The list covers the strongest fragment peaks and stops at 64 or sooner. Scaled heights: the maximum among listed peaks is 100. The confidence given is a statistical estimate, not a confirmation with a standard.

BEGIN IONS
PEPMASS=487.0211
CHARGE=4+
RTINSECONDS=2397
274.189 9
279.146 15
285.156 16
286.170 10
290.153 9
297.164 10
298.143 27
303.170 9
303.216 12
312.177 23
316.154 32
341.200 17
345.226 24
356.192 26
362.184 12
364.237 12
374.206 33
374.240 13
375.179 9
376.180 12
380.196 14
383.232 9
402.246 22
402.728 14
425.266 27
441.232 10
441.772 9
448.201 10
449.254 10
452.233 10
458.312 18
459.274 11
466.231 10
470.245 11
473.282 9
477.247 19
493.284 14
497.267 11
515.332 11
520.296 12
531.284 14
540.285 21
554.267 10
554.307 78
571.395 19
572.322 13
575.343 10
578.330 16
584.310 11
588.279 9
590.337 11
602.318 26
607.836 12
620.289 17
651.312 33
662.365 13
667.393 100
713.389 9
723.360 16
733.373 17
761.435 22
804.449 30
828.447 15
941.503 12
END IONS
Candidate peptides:
1. SLDLSSKAPELHLEIHR, probability 99%
Modified residues: none
Formula: C85H141N25O27
Monoisotopic mass: 1944.0429 Da
Residues whose order the peaks leave open: S1-D3, L4-K7, P9-E10, H16-R17
Peaks accounted for: 285.156: internal SSK-18, 298.143: b3-18, 303.170: internal SSK, 312.177: y2, 316.154: b3, 362.184: internal ELH-18, 364.237: internal LHL, 374.206: internal SSKA, 380.196: internal ELH, 402.728: y6^2, 425.266: y3, 441.232: b9-18^2, 459.274: y7^2, 477.247: internal PELH, 493.284: internal ELHL, 554.307: y4, 572.322: y9^2, 590.337: internal PELHL, 607.836: y10^2, 667.393: y5, 713.389: b7-18, 804.449: y6

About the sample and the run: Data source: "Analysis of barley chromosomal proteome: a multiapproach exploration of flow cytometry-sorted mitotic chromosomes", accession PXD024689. The sample analysed here came from Hordeum vulgare. Sample details: strain: Morex. Proteolysis was carried out with trypsin. Note that the instrument was maXis.